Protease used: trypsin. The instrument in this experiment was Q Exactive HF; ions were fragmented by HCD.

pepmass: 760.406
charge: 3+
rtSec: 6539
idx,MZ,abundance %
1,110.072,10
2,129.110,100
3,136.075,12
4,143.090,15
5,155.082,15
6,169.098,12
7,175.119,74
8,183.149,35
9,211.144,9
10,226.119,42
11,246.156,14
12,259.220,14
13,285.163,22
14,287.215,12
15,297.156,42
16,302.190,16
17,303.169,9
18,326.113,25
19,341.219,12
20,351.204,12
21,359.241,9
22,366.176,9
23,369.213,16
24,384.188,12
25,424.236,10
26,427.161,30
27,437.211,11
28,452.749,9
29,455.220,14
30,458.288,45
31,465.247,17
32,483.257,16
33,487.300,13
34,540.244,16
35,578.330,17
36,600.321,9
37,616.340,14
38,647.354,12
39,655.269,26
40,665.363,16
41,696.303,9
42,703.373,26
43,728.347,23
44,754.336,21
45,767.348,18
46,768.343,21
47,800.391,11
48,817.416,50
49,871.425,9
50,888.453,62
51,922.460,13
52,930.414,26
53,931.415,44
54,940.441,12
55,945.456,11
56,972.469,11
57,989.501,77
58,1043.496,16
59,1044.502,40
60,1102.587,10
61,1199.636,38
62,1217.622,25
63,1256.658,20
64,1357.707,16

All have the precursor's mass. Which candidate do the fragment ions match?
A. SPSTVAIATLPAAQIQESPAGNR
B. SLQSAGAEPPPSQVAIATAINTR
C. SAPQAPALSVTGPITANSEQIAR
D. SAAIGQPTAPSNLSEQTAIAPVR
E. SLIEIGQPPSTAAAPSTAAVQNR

SAPQAPALSVTGPITANSEQIAR, option C. Counting the matched b and y ions gives 1 for A, 1 for B, 16 for C, 1 for D and 1 for E.

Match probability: 0.98
Peak assignments:
y9	989.501
y1	175.119
y8	888.453
y7	817.416
internal-APQ	297.156
y11	1199.636
y6	703.373
y12	1256.658
internal-PQAPAL	578.330
internal-PQAPA	465.247
internal-PALS	369.213
y13	1357.707
b5	455.220
y5	616.340
y2	246.156
y4	487.300
b4	384.188
b5-H2O	437.211
y7-NH3	800.391
y9-NH3	972.469
y10	1102.587
y8-NH3	871.425
y11(2+)	600.321
y3	359.241
b4-H2O	366.176